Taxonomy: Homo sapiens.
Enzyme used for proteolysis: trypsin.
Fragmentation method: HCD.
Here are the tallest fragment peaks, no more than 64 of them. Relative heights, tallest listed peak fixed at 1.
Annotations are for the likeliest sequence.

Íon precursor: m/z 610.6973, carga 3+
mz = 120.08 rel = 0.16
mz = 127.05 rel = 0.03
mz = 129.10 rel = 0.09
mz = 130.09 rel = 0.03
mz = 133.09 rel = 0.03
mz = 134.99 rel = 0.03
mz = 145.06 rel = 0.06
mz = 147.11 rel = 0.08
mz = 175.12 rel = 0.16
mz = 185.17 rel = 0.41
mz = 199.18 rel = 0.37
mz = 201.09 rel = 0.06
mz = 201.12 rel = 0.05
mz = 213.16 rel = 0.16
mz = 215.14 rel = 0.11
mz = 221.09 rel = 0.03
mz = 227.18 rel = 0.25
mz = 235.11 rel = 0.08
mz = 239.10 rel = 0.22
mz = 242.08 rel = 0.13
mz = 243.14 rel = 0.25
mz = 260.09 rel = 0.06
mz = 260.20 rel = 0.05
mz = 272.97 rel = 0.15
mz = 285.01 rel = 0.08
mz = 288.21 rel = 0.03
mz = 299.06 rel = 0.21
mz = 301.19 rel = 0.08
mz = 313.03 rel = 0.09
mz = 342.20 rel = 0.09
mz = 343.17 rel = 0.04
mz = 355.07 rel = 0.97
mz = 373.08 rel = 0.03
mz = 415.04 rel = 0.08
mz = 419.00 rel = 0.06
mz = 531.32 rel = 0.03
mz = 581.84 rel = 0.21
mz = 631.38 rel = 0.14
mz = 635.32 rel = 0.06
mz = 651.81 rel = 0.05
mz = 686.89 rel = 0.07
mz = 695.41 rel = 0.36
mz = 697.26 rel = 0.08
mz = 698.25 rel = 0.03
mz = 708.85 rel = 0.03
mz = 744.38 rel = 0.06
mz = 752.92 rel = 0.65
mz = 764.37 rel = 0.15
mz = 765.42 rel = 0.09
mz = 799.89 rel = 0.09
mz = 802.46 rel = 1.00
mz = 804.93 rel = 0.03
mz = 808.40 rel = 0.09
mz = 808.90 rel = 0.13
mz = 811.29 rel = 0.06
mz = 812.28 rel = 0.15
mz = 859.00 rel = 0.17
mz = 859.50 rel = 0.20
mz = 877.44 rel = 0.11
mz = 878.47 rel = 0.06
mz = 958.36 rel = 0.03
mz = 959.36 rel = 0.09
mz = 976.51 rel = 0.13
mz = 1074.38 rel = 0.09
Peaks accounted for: 802.46 y_15++; 752.92 y_14++; 199.18 a_2+; 695.41 y_13++; 227.18 b_2+; 581.84 y_11++; 859.50 y_16++ isotope; 859.00 y_16++; 175.12 y_1+; 120.08 F immonium; 631.38 y_12++; 686.89 y_13-NH3++; 343.17 internal VDQ; 531.32 y_10++; 288.21 y_2+
ID: ILVDQVTGISRGVGFIR, probability 0.99
Formula: C82H140N24O23
Monoisotopic mass: 1829.0523 Da
Share of listed intensity explained: 42%
Protein's organism: Homo sapiens
Stretches of unproven order: G8-F15